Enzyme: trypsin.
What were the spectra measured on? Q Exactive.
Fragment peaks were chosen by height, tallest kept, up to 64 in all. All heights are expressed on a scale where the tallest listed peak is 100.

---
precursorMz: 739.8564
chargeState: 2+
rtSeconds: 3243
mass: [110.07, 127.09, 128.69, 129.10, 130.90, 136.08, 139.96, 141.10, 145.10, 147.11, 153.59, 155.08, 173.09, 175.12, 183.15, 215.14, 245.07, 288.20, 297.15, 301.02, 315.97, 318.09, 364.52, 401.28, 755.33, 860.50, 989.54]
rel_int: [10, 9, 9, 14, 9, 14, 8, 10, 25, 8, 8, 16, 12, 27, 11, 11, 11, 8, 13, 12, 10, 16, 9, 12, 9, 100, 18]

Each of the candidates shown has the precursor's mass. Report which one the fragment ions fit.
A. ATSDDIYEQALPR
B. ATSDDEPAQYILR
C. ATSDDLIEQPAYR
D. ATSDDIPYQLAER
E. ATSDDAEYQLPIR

Best fit: B
Matched ions (b and y): 3 for A, 6 for B, 3 for C, 3 for D and 4 for E.

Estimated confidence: 0.99
Peak annotations:
136.08 imm(Y)
145.10 a2
155.08 b2-H2O
173.09 b2
175.12 y1
245.07 int DE
288.20 y2
297.15 int PAQ
318.09 int SDD
401.28 y3
860.50 y7
989.54 y8